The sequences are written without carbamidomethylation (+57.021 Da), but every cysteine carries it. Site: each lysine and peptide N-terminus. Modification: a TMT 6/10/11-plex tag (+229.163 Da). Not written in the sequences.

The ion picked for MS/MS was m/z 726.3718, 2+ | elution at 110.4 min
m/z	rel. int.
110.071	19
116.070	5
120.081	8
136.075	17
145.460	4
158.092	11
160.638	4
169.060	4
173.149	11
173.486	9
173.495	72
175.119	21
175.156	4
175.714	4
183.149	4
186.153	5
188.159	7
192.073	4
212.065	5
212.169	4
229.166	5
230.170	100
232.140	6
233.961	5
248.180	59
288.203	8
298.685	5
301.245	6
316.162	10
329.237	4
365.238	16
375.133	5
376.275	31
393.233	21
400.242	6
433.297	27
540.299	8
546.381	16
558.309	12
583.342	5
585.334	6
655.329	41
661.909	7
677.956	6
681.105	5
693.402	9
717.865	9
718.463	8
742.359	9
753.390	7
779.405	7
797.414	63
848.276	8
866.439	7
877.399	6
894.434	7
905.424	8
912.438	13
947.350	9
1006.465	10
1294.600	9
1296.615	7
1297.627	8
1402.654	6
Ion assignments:
- 120.08: imm F
- 136.08: imm Y
- 158.09: y1-NH3
- 175.12: y1
- 230.17: cleaved tag
- 232.14: y2
- 316.16: y3-NH3
- 365.24: a1
- 393.23: b1
- 540.30: b2
- 655.33: b3
- 717.87: precursor-NH3 2+
- 742.36: b4
- 779.41: y7-H2O
- 797.41: y7
- 894.43: y8-H2O
- 905.42: b5
- 912.44: y8
- 1006.47: b6
Candidate: YFN[Deamidated]SYTLTGR
Est. probability: 99%
PTMs: deamidation on N3 | Calculated mass: 1450.7295 Da | Intensity explained: 45% | Backbone bonds with an ion: 8 of 9 | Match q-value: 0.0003 | From protein: ATP synthase membrane subunit k (ATP5MK, A0A4X1TN07) | Taxon: Sus scrofa | Order taken from the database: L7-T8

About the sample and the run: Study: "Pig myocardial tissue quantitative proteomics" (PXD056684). Derived from Sus scrofa domesticus. Myocardial proteins were digested with trypsin on 30K filters and labelled with TMT10plex. Peptides were separated on a 50 cm C18 nano-column with a 300 min gradient and analysed on an Orbitrap Fusion by DDA with HCD fragmentation. Sample conditions: strain: Large White; material: myocardial tissue. Digested with trypsin. MS2 spectra: HCD, acquired on Orbitrap Fusion.